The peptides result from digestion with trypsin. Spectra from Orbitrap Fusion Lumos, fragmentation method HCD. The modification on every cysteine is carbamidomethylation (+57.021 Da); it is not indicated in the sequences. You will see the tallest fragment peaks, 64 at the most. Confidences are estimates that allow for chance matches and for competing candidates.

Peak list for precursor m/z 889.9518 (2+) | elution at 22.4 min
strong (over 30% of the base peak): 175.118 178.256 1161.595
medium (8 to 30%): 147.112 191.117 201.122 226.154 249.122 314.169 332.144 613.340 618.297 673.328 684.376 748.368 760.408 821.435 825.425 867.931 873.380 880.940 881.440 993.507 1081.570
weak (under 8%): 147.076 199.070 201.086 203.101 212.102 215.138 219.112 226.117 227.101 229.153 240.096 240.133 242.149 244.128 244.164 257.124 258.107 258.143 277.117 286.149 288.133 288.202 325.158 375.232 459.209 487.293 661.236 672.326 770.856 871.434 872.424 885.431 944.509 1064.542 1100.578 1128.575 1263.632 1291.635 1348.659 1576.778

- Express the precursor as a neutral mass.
  The expression (m/z − 1.00728) × 2 evaluates to 1777.889 Da.

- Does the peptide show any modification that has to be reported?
  Negative.

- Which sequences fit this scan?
  EFANRPAGTLAYGQQR (confidence 0.99)

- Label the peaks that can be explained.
  y1: 175.118
int(PAG): 226.117
a2: 249.122
b2: 277.117
y2-NH3: 286.149
b5: 618.297
y15^2: 825.425
precursor-H2O^2: 880.940
precursor-NH3^2: 881.440
y9: 993.507
y10: 1064.542
a11: 1100.578
b11: 1128.575
y11: 1161.595
b12: 1291.635
b13: 1348.659

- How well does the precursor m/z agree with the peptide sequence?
  +1.7 ppm, based on a calculated m/z of 889.9503.

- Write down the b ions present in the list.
  b2, b5, b11, b12 and b13.